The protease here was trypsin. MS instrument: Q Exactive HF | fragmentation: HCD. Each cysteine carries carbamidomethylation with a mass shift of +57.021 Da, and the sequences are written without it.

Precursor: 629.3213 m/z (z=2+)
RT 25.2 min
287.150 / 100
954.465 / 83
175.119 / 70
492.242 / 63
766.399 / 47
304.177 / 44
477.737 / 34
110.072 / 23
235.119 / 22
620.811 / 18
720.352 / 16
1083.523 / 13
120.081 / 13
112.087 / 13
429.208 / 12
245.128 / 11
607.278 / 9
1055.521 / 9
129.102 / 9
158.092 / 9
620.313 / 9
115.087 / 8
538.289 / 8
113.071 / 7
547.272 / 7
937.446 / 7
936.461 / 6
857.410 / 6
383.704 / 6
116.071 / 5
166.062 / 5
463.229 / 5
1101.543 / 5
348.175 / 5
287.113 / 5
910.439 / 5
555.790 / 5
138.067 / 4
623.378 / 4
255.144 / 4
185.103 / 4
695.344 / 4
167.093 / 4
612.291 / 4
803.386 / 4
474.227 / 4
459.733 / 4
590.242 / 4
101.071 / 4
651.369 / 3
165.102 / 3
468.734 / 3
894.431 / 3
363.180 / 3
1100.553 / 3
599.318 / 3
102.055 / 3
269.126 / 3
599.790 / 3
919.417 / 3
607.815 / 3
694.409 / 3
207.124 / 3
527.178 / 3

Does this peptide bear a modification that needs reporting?
No, none.

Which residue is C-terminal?
That is arginine (R).

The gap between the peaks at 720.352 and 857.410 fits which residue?
A difference of 137.058 is observed; it matches histidine (H), residue mass 137.059.

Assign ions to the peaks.
102.055 is imm(E) | 110.072 is imm(H) | 112.087 is imm(R-NH3) | 120.081 is imm(F) | 158.092 is y1-NH3 | 175.119 is y1 | 207.124 is internal PH-CO | 235.119 is internal PH | 287.150 is b2-NH3 | 304.177 is b2 | 383.704 is b6(2+) | 429.208 is y7(2+) | 463.229 is internal PHID | 468.734 is b8-H2O(2+) | 474.227 is y4-H2O | 492.242 is y4 | 538.289 is b4 | 547.272 is y9-NH3(2+) | 555.790 is y9(2+) | 590.242 is y5-NH3 | 620.313 is prec-H2O(2+) | 620.811 is prec-NH3(2+) | 623.378 is a5 | 651.369 is b5 | 720.352 is y6 | 766.399 is b6 | 857.410 is y7 | 936.461 is b8-H2O | 937.446 is b8-NH3 | 1055.521 is a9 | 1083.523 is b9

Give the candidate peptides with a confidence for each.
FRPHIDSTER [99%]

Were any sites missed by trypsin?
Missed sites: 0.

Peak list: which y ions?
y1, y4, y6, y7 and y9.